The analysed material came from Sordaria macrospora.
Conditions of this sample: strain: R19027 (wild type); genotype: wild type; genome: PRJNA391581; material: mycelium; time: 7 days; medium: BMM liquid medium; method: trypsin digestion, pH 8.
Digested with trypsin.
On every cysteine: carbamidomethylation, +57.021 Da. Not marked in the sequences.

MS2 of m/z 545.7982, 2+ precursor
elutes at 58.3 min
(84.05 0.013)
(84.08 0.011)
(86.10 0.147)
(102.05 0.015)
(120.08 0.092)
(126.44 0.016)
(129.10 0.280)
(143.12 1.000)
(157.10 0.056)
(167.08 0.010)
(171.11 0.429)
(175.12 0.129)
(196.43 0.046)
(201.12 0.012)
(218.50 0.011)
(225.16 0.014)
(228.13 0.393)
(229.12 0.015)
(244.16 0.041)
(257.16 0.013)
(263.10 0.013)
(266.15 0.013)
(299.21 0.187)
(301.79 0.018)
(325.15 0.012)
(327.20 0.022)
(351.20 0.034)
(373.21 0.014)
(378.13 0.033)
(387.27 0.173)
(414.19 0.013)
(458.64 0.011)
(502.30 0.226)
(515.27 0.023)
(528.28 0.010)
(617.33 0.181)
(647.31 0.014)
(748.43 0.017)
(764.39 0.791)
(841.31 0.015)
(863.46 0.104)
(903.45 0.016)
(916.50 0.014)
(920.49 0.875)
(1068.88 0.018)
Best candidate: AVGVFDDLVR
Estimated confidence: 99%
Elemental formula: C49H79N13O15 | Monoisotopic mass: 1089.5819 Da | Precursor mass error: -0.0 ppm | Explained intensity: 93% | Bonds covered: 7 of 9 | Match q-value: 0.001 | Organism: Sordaria macrospora | Peptide ends: one end was not made by the enzyme
What each peak is:
(84.05 0.013) (unassigned)
(84.08 0.011) (unassigned)
(86.10 0.147) (immonium L/I)
(102.05 0.015) (unassigned)
(120.08 0.092) (immonium F)
(126.44 0.016) (unassigned)
(129.10 0.280) (int(VG-CO))
(143.12 1.000) (a2)
(157.10 0.056) (int(VG))
(167.08 0.010) (unassigned)
(171.11 0.429) (b2)
(175.12 0.129) (y1)
(196.43 0.046) (unassigned)
(201.12 0.012) (int(DL-CO))
(218.50 0.011) (unassigned)
(225.16 0.014) (unassigned)
(228.13 0.393) (b3)
(229.12 0.015) (int(DL))
(244.16 0.041) (unassigned)
(257.16 0.013) (y2-NH3)
(263.10 0.013) (int(FD))
(266.15 0.013) (unassigned)
(299.21 0.187) (a4)
(301.79 0.018) (unassigned)
(325.15 0.012) (unassigned)
(327.20 0.022) (b4)
(351.20 0.034) (unassigned)
(373.21 0.014) (unassigned)
(378.13 0.033) (int(FDD))
(387.27 0.173) (y3)
(414.19 0.013) (unassigned)
(458.64 0.011) (unassigned)
(502.30 0.226) (y4)
(515.27 0.023) (unassigned)
(528.28 0.010) (unassigned)
(617.33 0.181) (y5)
(647.31 0.014) (unassigned)
(748.43 0.017) (unassigned)
(764.39 0.791) (y6)
(841.31 0.015) (unassigned)
(863.46 0.104) (y7)
(903.45 0.016) (y8-NH3)
(916.50 0.014) (unassigned)
(920.49 0.875) (y8)
(1068.88 0.018) (unassigned)